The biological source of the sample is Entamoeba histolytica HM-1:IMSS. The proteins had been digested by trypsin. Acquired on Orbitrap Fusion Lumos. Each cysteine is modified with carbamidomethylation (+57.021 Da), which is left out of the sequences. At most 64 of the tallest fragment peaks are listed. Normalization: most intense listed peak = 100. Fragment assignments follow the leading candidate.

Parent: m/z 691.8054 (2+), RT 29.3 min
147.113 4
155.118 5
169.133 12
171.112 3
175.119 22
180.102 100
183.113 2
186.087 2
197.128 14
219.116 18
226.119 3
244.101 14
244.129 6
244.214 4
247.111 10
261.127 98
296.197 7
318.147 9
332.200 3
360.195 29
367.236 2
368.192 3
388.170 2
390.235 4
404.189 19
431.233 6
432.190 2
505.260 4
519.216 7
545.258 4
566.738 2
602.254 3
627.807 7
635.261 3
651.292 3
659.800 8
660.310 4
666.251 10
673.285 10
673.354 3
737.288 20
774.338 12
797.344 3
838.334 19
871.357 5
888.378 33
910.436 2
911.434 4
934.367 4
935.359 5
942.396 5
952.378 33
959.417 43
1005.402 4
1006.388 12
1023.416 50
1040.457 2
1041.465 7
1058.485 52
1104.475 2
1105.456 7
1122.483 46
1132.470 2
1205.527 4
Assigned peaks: 175.12 = y1 | 404.19 = y3 | 519.22 = y4 | 666.25 = y5 | 737.29 = y6 | 838.33 = y7 | 952.38 = y8 | 1023.42 = y9 | 1122.48 = y10 | 635.26 = y11^2+ | 261.13 = b2 | 360.20 = b3 | 431.23 = b4 | 602.25 = y5-CH4SO | 774.34 = y7-CH4SO | 888.38 = y8-CH4SO | 934.37 = y8-H2O | 935.36 = y8-NH3 | 959.42 = y9-CH4SO | 1005.40 = y9-H2O | 1006.39 = y9-NH3 | 1058.49 = y10-CH4SO | 1104.48 = y10-H2O | 1105.46 = y10-NH3 | 1205.53 = y11-CH4SO | 197.13 = b2-CH4SO | 296.20 = b3-CH4SO | 367.24 = b4-CH4SO | 332.20 = a3 | 171.11 = int. VA | 186.09 = int. AN | 219.12 = int. M(ox)V-CO | 247.11 = int. M(ox)V | 318.15 = int. M(ox)VA | 432.19 = int. M(ox)VAN
First choice: IM(ox)VANTAM(ox)DNDR
Conf.: 0.99
Mods: oxidation on M2 and oxidation on M8
Molecular formula: C53H91N17O22S2
Calculated monoisotopic mass: 1381.5966 Da
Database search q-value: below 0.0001
Protein match: CCT-beta (EHI_103270, C4LVH2)
Organism: Entamoeba histolytica
Measured neutral mass: 1381.596 Da